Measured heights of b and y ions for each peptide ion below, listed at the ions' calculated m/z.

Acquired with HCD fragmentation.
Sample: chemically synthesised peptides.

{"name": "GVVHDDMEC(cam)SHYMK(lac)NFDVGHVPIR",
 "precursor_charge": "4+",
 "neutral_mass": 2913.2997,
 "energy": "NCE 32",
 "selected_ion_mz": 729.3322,
 "mz": [157.097,175.119,256.166,288.203,311.195,339.706,385.256,389.240,393.224,442.184,446.754,484.324,508.251,520.288,521.200,621.383,623.278,634.245,677.367,678.405,715.777,742.888,764.683,777.473,811.002,824.419,883.361,892.500,892.949,936.465,1039.568,1081.001,1153.611,1353.727,1429.146,1484.768],
 "rel": [36,60,8,6,23,16,100,23,9,4,6,43,8,1,1,19,4,2,9,55,1,6,4,18,2,7,9,18,2,8,1,2,3,2,1,2],
 "assignment": ["b2","y1","b3","y2","y5(2+)","y6(2+)","y3","y7(2+)","b4","b8(2+)","y8(2+)","y4","b5","y9(2+)","b13(3+)","y5","b6","b11(2+)","y11(2+)","y6","b12(2+)","y12(2+)","y18(3+)","y7","b20(3+)","y13(2+)","b8","y8","y14(2+)","y15(2+)","y9","y17(2+)","y10","y11","y23(2+)","y12"]}

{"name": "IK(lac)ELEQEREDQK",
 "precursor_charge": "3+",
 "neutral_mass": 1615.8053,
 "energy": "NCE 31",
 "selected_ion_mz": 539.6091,
 "mz": [138.089,147.113,275.171,314.207,338.175,390.198,443.250,466.725,519.241,531.247,549.793,556.334,587.789,614.314,652.310,671.828,675.342,685.377,735.857,752.368,804.385,932.443,942.478,1061.486,1174.570,1227.622,1303.612,1342.649],
 "rel": [1,43,54,58,4,4,32,7,5,17,2,6,26,1,100,17,5,2,1,95,4,11,1,14,9,1,1,1],
 "assignment": ["y2(2+)","y1","y2","b2","y5(2+)","y3","b3","y7(2+)","y4","y8(2+)","b8(2+)","b4","y9(2+)","b9(2+)","y10(2+)","b10(2+)","y5","b5","b11(2+)","y11(2+)","y6","y7","b7","y8","y9","b9","y10","b10"]}

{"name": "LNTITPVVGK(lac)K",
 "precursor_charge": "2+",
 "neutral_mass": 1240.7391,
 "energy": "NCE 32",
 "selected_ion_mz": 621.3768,
 "mz": [147.113,228.134,329.182,347.229,350.224,400.747,404.250,442.266,457.289,503.319,548.324,602.387,699.440,800.488,913.572,1014.619,1128.662],
 "rel": [40,59,67,3,10,6,36,1,1,20,2,4,100,84,32,28,10],
 "assignment": ["y1","b2","b3","y2","y6(2+)","y7(2+)","y3","b4","y8(2+)","y4","b10(2+)","y5","y6","y7","y8","y9","y10"]}

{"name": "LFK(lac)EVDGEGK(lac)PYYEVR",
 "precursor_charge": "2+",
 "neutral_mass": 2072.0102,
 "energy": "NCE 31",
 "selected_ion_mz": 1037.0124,
 "mz": [175.119,261.160,274.187,403.230,461.276,542.277,566.293,590.318,624.311,635.309,689.387,729.357,742.357,804.414,826.409,861.435,900.422,906.936,980.470,990.478,1026.526,1047.499,1083.547,1212.589,1247.615,1269.611,1384.638,1483.706,1612.749,1670.795,1812.865,1898.906,1959.933],
 "rel": [15,6,16,12,47,1,12,19,1,1,8,4,1,4,100,2,1,3,1,1,7,1,30,6,4,29,30,18,17,1,2,1,1],
 "assignment": ["y1","b2","y2","y3","b3","y8(2+)","y4","b4","b10(2+)","y10(2+)","b5","y5","y12(2+)","b6","y6","b7","b14(2+)","y14(2+)","y15(2+)","b8","y7","b9","y8","y9","b10","y10","y11","y12","y13","b13","y14","b15","y15"]}

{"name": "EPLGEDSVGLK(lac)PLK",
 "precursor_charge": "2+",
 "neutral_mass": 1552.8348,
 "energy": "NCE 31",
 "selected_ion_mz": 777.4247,
 "mz": [147.113,227.103,260.197,357.250,557.366,664.377,670.450,712.903,727.471,913.572,1028.599,1157.641,1214.663,1327.747],
 "rel": [49,19,22,100,28,3,2,1,48,12,32,17,28,8],
 "assignment": ["y1","b2","y2","y3","y4","y12(2+)","y5","y13(2+)","y6","y8","y9","y10","y11","y12"]}

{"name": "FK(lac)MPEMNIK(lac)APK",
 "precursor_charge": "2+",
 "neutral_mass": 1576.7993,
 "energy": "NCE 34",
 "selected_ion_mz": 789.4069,
 "mz": [147.113,244.166,315.203,348.192,479.232,515.319,550.294,628.403,742.446,873.486,1002.529,1099.582,1230.622],
 "rel": [22,28,10,100,11,13,6,3,5,5,5,37,7],
 "assignment": ["y1","y2","y3","b2","b3","y4","y9(2+)","y5","y6","y7","y8","y9","y10"]}

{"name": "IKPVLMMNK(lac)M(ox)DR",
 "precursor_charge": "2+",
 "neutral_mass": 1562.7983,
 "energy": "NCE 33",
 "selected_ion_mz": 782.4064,
 "mz": [175.119,242.186,290.146,437.181,438.307,637.297,661.817,725.864,751.340,882.381,1013.421,1126.505,1225.574,1322.627],
 "rel": [49,19,7,8,8,10,50,14,21,50,65,92,17,100],
 "assignment": ["y1","b2","y2","y3","b4","y4","y10(2+)","y11(2+)","y5","y6","y7","y8","y9","y10"]}

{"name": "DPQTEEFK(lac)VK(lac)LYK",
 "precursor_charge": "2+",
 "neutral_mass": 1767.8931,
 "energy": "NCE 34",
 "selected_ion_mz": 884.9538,
 "mz": [147.113,213.087,310.176,341.146,423.260,442.193,571.236,623.376,700.278,722.445,827.440,847.347,922.561,1047.463,1069.629,1146.531,1198.672,1327.714,1428.762,1556.821],
 "rel": [48,50,65,51,55,31,12,100,22,65,5,10,44,17,55,8,67,65,68,11],
 "assignment": ["y1","b2","y2","b3","y3","b4","b5","y4","b6","y5","y12(2+)","b7","y6","b8","y7","b9","y8","y9","y10","y11"]}

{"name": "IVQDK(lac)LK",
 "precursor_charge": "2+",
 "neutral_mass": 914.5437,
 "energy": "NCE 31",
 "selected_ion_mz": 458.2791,
 "mz": [147.113,213.160,260.197,328.684,341.218,352.203,401.737,456.245,460.313,575.340,656.361,703.398,769.445,802.467],
 "rel": [69,32,72,1,3,2,4,1,12,31,4,100,1,48],
 "assignment": ["y1","b2","y2","b5(2+)","b3","y5(2+)","y6(2+)","b4","y3","y4","b5","y5","b6","y6"]}

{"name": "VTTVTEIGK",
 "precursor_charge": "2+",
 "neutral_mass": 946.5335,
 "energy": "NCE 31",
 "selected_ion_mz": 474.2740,
 "mz": [147.113,201.123,204.134,274.158,302.171,317.218,323.692,374.216,424.740,446.261,502.287,547.309,631.330,646.377,747.425,801.435,848.472],
 "rel": [8,62,22,1,5,28,1,1,2,9,1,55,1,35,100,1,44],
 "assignment": ["y1","b2","y2","y5(2+)","b3","y3","y6(2+)","y7(2+)","y8(2+)","y4","b5","y5","b6","y6","y7","b8","y8"]}

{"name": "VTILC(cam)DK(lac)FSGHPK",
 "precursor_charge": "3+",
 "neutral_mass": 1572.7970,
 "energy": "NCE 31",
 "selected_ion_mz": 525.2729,
 "mz": [147.113,191.116,201.123,219.627,244.166,263.143,314.207,336.677,381.224,427.292,436.735,438.246,451.736,494.248,525.278,568.786,630.806,665.827,672.346,737.872,872.462,902.465,987.489,1136.566,1260.604],
 "rel": [7,1,40,1,58,2,7,2,6,4,3,14,1,3,100,1,2,1,37,1,13,1,23,1,1],
 "assignment": ["y1","y3(2+)","b2","y4(2+)","y2","y5(2+)","b3","y6(2+)","y3","b4","y7(2+)","y4","b7(2+)","y8(2+)","y5","b9(2+)","y10(2+)","b11(2+)","y6","y12(2+)","y7","b7","y8","b9","y10"]}

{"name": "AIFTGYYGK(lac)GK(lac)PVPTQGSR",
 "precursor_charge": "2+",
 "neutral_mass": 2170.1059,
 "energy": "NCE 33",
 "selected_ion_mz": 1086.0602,
 "mz": [175.119,185.128,262.151,319.172,332.197,447.231,548.279,645.331,653.329,744.400,816.393,841.453,1041.569,1073.530,1098.590,1130.552,1298.706,1355.728,1518.791,1681.854,1738.876],
 "rel": [9,10,3,12,5,4,4,97,4,4,4,100,10,4,52,2,11,51,27,6,11],
 "assignment": ["y1","b2","y2","y3","b3","y4","y5","y6","b6","y7","b7","y8","y9","b9","y10","b10","y11","y12","y13","y14","y15"]}

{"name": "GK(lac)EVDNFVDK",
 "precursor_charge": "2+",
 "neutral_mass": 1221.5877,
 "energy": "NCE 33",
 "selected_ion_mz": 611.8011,
 "mz": [147.113,258.145,262.140,358.167,361.208,369.177,387.187,486.256,508.277,583.290,622.320,737.346,836.415,965.457],
 "rel": [19,85,35,3,20,3,34,2,17,3,25,45,63,100],
 "assignment": ["y1","b2","y2","b6(2+)","y3","y6(2+)","b3","b4","y4","y9(2+)","y5","y6","y7","y8"]}